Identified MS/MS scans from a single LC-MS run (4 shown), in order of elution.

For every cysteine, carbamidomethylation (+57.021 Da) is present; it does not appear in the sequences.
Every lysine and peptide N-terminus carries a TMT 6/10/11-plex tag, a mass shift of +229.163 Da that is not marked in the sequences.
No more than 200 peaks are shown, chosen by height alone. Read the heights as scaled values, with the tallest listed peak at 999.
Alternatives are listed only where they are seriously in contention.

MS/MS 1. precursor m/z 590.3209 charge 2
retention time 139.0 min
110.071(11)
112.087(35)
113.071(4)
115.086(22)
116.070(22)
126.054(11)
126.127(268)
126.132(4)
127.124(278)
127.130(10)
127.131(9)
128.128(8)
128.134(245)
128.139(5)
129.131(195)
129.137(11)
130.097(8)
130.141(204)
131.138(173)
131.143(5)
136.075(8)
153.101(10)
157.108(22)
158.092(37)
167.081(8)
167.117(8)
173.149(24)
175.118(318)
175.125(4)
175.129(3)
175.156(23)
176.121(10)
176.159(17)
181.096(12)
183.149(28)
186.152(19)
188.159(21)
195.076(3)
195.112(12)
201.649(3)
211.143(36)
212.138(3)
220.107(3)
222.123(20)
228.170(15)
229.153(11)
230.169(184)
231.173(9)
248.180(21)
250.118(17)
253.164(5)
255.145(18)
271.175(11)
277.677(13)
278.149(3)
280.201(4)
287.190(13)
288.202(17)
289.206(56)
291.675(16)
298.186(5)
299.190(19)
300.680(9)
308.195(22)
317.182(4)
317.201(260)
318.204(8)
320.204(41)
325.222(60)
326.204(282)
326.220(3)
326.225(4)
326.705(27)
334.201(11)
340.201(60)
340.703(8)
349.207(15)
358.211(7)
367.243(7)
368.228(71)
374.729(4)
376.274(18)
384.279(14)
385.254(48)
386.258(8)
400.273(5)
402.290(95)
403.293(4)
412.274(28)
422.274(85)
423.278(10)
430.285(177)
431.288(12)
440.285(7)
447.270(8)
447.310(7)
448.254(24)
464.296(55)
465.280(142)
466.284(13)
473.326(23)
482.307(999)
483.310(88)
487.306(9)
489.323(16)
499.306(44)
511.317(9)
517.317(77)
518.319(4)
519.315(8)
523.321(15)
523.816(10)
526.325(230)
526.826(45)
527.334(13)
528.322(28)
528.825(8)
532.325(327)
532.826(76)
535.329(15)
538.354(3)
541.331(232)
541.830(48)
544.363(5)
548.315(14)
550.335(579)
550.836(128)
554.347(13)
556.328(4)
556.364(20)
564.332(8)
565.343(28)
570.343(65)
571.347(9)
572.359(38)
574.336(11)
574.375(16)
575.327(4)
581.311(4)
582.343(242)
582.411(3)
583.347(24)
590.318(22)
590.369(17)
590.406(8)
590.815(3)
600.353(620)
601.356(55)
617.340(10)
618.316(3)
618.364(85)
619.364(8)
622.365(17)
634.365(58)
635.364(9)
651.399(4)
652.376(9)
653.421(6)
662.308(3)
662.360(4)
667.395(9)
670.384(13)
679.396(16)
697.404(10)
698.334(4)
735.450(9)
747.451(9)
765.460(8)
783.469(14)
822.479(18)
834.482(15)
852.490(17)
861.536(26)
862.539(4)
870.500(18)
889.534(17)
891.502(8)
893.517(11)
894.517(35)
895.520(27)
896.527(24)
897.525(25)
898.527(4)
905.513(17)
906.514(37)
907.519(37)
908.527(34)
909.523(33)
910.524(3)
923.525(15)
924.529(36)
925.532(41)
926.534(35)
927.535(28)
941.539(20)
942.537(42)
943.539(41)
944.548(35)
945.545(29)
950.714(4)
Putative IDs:
#1 SIST(ph)PPLR, probability 0.98
Mods: phosphorylation on T4
Matched intensity: 56%
Protein's organism: Chlamydomonas reinhardtii
Assigned peaks:
m/z 112.09: R-NH3 immonium
m/z 126.13: reporter ion
m/z 126.13: reporter ion
m/z 127.12: reporter ion
m/z 127.13: reporter ion
m/z 127.13: reporter ion
m/z 128.13: reporter ion
m/z 128.13: reporter ion
m/z 128.14: reporter ion
m/z 129.13: reporter ion
m/z 129.14: reporter ion
m/z 130.14: reporter ion
m/z 131.14: reporter ion
m/z 131.14: reporter ion
m/z 157.11: y1-H2O
m/z 158.09: y1-NH3
m/z 167.12: int. PP-CO
m/z 175.12: y1
m/z 183.15: int. PL-CO
m/z 195.11: int. PP
m/z 211.14: int. PL
m/z 230.17: cleaved tag
m/z 231.17: cleaved tag iso1
m/z 271.18: y2-NH3
m/z 288.20: y2
m/z 289.21: a1
m/z 308.20: int. PPL
m/z 317.20: b1
m/z 318.20: b1 iso1
m/z 367.24: y3-H2O
m/z 368.23: y3-NH3
m/z 385.25: y3
m/z 386.26: y3 iso1
m/z 402.29: a2
m/z 403.29: a2 iso1
m/z 412.27: b2-H2O
m/z 430.29: b2
m/z 431.29: b2 iso1
m/z 464.30: y4-H2O
m/z 465.28: y4-NH3
m/z 466.28: y4-NH3 iso1
m/z 482.31: y4
m/z 483.31: y4 iso1
m/z 489.32: a3
m/z 499.31: b3-H2O
m/z 517.32: b3
m/z 518.32: b3 iso1
m/z 541.33: prec-H3PO4²⁺
m/z 541.83: prec-H3PO4²⁺ iso1
m/z 565.34: y5-H3PO4
m/z 581.31: prec-H2O²⁺
m/z 590.32: prec²⁺
m/z 590.82: prec²⁺ iso1
m/z 600.35: b4-H3PO4
m/z 601.36: b4-H3PO4 iso1
m/z 652.38: y6-H3PO4
m/z 697.40: b5-H3PO4
m/z 698.33: b4
m/z 765.46: y7-H3PO4

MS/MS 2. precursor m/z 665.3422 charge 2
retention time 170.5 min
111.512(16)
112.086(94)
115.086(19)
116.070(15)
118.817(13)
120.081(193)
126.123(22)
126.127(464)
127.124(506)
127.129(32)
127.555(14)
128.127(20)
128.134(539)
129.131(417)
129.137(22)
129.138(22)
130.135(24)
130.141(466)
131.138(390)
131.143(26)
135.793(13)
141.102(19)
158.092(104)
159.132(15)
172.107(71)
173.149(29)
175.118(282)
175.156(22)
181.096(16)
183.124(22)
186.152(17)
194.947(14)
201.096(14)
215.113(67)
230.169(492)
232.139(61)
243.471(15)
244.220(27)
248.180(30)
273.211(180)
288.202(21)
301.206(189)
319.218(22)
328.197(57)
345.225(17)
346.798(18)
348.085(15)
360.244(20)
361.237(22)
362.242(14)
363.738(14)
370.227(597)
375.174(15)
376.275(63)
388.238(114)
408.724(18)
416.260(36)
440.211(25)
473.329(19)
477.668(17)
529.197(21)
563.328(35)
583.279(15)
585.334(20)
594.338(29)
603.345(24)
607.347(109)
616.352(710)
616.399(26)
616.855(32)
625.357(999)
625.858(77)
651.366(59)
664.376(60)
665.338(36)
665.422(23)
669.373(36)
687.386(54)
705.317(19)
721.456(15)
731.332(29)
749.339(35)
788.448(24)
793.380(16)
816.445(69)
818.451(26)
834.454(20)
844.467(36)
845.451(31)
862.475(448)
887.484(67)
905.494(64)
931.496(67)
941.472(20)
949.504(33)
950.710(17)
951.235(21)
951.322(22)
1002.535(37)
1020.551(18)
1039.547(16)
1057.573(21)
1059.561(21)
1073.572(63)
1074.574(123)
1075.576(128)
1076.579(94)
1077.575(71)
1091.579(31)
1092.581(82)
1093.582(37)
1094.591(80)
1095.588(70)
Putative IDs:
#1 AS(ph)PTTFALGR, probability 0.99
Mods: phosphorylation on S2
Matched intensity: 66%
Protein's organism: Chlamydomonas reinhardtii
Assigned peaks:
m/z 112.09: R-NH3 immonium
m/z 120.08: F immonium
m/z 126.12: reporter ion
m/z 126.13: reporter ion
m/z 127.12: reporter ion
m/z 127.13: reporter ion
m/z 128.13: reporter ion
m/z 128.13: reporter ion
m/z 129.13: reporter ion
m/z 129.14: reporter ion
m/z 129.14: reporter ion
m/z 130.14: reporter ion
m/z 130.14: reporter ion
m/z 131.14: reporter ion
m/z 131.14: reporter ion
m/z 158.09: y1-NH3
m/z 175.12: y1
m/z 215.11: y2-NH3
m/z 230.17: cleaved tag
m/z 232.14: y2
m/z 273.21: a1
m/z 301.21: b1
m/z 328.20: y3-NH3
m/z 345.23: y3
m/z 370.23: b2-H3PO4
m/z 416.26: y4
m/z 440.21: a2
m/z 563.33: y5
m/z 616.35: prec-H3PO4²⁺
m/z 616.86: prec-H3PO4²⁺ iso1
m/z 665.34: prec²⁺
m/z 669.37: b5-H3PO4
m/z 749.34: b5-H2O
m/z 816.45: b6-H3PO4
m/z 844.47: y8-H2O
m/z 845.45: y8-NH3
m/z 862.48: y8
m/z 887.48: b7-H3PO4
m/z 931.50: y9-H3PO4

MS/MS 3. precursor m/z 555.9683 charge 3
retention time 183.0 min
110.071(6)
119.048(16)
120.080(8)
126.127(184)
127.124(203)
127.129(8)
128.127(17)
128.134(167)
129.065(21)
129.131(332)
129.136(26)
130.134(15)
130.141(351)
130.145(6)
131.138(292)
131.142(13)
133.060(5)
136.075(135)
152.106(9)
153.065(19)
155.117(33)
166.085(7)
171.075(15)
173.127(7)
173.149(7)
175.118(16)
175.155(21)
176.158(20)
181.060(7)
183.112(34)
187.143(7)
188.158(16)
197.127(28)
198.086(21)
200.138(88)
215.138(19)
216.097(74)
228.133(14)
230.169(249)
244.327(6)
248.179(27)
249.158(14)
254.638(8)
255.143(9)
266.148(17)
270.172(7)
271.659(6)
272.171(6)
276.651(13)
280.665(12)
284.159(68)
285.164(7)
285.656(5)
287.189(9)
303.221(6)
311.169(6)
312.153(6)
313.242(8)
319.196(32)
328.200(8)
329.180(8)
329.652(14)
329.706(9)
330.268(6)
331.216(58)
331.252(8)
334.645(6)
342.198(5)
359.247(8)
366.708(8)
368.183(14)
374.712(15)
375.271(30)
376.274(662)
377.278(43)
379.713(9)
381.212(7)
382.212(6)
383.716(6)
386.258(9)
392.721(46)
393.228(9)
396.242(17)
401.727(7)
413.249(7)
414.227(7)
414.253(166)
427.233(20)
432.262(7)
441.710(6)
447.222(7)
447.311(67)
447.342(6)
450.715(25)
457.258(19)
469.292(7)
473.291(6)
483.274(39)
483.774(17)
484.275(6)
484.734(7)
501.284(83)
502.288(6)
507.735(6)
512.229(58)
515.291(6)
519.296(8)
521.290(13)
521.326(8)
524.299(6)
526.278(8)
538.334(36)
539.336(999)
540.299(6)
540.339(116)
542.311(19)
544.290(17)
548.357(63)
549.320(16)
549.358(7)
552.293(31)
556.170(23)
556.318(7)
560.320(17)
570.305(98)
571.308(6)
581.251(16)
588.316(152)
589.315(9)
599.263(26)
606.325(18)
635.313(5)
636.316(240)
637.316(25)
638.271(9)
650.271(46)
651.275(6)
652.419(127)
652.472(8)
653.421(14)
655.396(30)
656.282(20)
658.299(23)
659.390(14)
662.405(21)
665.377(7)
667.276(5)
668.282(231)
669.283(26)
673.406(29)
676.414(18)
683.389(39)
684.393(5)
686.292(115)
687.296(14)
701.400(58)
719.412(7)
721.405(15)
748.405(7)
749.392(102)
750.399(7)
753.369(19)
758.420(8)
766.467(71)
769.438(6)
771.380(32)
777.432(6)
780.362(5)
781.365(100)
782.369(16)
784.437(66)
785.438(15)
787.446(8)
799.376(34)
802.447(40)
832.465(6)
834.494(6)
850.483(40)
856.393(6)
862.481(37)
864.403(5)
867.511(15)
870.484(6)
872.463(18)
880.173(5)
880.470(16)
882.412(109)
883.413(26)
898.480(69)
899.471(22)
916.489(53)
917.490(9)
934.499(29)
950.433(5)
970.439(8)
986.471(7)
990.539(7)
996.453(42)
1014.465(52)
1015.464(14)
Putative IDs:
#1 TT(ph)SSLTNIYK, probability 0.95
Mods: phosphorylation on T2
Matched intensity: 71%
Protein's organism: Chlamydomonas reinhardtii
Assigned peaks:
m/z 126.13: reporter ion
m/z 127.12: reporter ion
m/z 127.13: reporter ion
m/z 128.13: reporter ion
m/z 128.13: reporter ion
m/z 129.13: reporter ion
m/z 129.14: reporter ion
m/z 130.13: reporter ion
m/z 130.14: reporter ion
m/z 130.15: reporter ion
m/z 131.14: reporter ion
m/z 131.14: reporter ion
m/z 136.08: Y immonium
m/z 187.14: int. LT-CO
m/z 197.13: int. LT-H2O
m/z 198.09: int. TN-H2O
m/z 200.14: int. NI-CO
m/z 215.14: int. LT
m/z 216.10: int. TN
m/z 228.13: int. NI
m/z 230.17: cleaved tag
m/z 270.17: y2²⁺
m/z 303.22: a1
m/z 311.17: int. LTN-H2O
m/z 329.18: int. LTN
m/z 331.22: b1
m/z 359.25: y1-NH3
m/z 376.27: y1
m/z 377.28: y1 iso1
m/z 414.25: b2-H3PO4
m/z 501.28: b3-H3PO4
m/z 502.29: b3-H3PO4 iso1
m/z 512.23: b2
m/z 521.33: y2-H2O
m/z 539.34: y2
m/z 540.34: y2 iso1
m/z 581.25: b3-H2O
m/z 588.32: b4-H3PO4
m/z 589.32: b4-H3PO4 iso1
m/z 599.26: b3
m/z 652.42: y3
m/z 653.42: y3 iso1
m/z 658.30: a4
m/z 668.28: b4-H2O
m/z 669.28: b4-H2O iso1
m/z 686.29: b4
m/z 687.30: b4 iso1
m/z 701.40: b5-H3PO4
m/z 766.47: y4
m/z 771.38: a5
m/z 781.37: b5-H2O
m/z 782.37: b5-H2O iso1
m/z 799.38: b5
m/z 802.45: b6-H3PO4
m/z 850.48: y5-NH3
m/z 867.51: y5
m/z 882.41: b6-H2O
m/z 883.41: b6-H2O iso1
m/z 916.49: b7-H3PO4
m/z 917.49: b7-H3PO4 iso1
m/z 986.47: a7
m/z 996.45: b7-H2O
m/z 1014.47: b7
m/z 1015.46: b7 iso1

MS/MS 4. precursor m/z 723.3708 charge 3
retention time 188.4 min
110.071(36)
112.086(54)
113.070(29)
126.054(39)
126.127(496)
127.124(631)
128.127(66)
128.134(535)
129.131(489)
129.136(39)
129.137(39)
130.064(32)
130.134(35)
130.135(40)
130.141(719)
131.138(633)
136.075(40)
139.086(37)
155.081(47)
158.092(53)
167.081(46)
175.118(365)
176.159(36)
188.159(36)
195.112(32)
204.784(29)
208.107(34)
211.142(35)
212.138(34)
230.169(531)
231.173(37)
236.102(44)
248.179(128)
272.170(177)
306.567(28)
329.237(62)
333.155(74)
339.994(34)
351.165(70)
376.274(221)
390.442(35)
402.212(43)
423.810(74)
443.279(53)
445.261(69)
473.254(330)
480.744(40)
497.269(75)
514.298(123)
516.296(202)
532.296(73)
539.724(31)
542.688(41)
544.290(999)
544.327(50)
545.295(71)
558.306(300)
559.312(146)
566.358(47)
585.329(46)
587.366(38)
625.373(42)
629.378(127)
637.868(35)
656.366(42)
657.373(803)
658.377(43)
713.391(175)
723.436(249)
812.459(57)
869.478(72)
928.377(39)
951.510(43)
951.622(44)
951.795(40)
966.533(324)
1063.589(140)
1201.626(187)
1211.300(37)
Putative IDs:
#1 DGAALPPSS(ph)PPGVGAAPLER, probability 0.85
#2 DGAALPPS(ph)SPPGVGAAPLER, probability 0.15
Mods: phosphorylation on S9
Matched intensity: 77%
Protein's organism: Chlamydomonas reinhardtii
Assigned peaks (best match):
m/z 112.09: R-NH3 immonium
m/z 126.13: reporter ion
m/z 127.12: reporter ion
m/z 128.13: reporter ion
m/z 128.13: reporter ion
m/z 129.13: reporter ion
m/z 129.14: reporter ion
m/z 129.14: reporter ion
m/z 130.13: reporter ion
m/z 130.14: reporter ion
m/z 130.14: reporter ion
m/z 131.14: reporter ion
m/z 155.08: int. PG
m/z 158.09: y1-NH3
m/z 175.12: y1
m/z 195.11: int. PP
m/z 211.14: int. LP
m/z 230.17: cleaved tag
m/z 231.17: cleaved tag iso1
m/z 402.21: b2
m/z 445.26: a3
m/z 473.25: b3
m/z 497.27: y4-NH3
m/z 514.30: y4
m/z 516.30: a4
m/z 532.30: y11²⁺
m/z 544.29: b4
m/z 545.30: b4 iso1
m/z 585.33: y5
m/z 629.38: a5
m/z 656.37: y6
m/z 657.37: b5
m/z 658.38: b5 iso1
m/z 713.39: y7
m/z 812.46: y8
m/z 869.48: y9
m/z 966.53: y10
m/z 1063.59: y11
m/z 1201.63: b11-H3PO4

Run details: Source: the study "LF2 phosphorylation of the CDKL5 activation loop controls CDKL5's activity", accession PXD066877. Material from Chlamydomonas reinhardtii was analysed. Sample conditions: method: TMT 6-plex, Q Exactive Plus. Digestion of the proteins employed trypsin. Ion dissociation was performed by HCD.